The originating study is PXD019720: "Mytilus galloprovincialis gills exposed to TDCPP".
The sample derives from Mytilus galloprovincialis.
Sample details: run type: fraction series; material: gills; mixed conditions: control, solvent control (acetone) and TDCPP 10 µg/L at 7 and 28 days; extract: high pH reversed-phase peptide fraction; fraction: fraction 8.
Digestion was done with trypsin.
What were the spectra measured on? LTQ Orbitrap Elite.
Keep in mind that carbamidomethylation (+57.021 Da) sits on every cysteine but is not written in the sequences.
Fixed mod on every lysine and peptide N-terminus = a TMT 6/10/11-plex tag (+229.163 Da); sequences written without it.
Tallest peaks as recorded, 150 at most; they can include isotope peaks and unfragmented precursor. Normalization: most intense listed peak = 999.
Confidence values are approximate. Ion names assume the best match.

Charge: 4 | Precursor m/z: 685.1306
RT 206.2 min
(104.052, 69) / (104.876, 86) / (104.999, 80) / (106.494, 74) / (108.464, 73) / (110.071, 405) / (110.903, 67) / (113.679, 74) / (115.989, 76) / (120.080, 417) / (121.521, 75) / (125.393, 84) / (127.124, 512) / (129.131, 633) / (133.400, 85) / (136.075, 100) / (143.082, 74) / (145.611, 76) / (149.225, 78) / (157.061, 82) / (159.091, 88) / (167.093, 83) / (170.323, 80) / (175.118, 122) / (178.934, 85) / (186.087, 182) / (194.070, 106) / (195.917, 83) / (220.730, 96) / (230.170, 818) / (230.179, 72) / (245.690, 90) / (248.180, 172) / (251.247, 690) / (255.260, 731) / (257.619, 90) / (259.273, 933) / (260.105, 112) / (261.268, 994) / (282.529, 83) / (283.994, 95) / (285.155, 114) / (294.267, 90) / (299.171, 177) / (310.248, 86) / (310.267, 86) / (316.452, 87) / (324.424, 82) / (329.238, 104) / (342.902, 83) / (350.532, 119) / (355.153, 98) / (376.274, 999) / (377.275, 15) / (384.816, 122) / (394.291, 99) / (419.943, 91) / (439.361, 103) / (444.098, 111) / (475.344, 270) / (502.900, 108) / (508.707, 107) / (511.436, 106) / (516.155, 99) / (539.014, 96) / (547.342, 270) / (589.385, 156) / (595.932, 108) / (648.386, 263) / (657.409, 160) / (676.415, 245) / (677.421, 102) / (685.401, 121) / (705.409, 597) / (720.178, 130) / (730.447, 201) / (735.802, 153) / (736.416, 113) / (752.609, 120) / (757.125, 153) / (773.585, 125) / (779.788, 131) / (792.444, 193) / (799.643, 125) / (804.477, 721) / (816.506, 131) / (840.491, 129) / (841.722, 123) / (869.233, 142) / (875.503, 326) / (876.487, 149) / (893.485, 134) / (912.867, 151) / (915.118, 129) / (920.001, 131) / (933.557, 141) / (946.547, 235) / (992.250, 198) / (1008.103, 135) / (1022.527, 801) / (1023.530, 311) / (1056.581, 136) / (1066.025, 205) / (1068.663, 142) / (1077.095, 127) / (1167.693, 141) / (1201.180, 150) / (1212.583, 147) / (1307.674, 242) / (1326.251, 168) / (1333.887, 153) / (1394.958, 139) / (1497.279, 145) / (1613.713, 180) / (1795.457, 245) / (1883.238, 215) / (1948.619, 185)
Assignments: 376.274 [y1 +K] | 475.344 [y2 +V] | 589.385 [y3 +N] | 676.415 [y4 +S] | 804.477 [y6 +GA] | 875.503 [y7 +A] | 946.547 [y8 +A] | 329.238 [b1 +V] | 547.342 [b3 +AF] | 648.386 [b4 +T] | 705.409 [b5 +G] | 792.444 [b6 +S] | 893.485 [b7 +T] | 1022.527 [b8 +E] | 1056.581 [y9-18] | 285.155 [internal-VGQ] | 299.171 [internal-GQI] | 104.052 [Imm-M] | 120.080 [Imm-F] | 230.170 [intact tag] | 127.124 [reporter ion] | 129.131 [reporter ion] | 377.275 [y1 isotope] | 677.421 [y4 isotope] | 1023.530 [b8 isotope]
What it could be:
1. VAFTGSTEVGQIIMQAAGASNVK: firm
Modified residues: only the fixed ones; Elemental formula: C114[13C]8H203N29[15N]2O37S; Intensity explained: 38%; Cleavages seen: 14 of 22; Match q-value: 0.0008; Source protein: aldehyde dehydrogenase (NAD(+)) (MGAL_10B092380B, A0A8B6DV58); Position in protein: 68-90; Observed mass: 2736.493 Da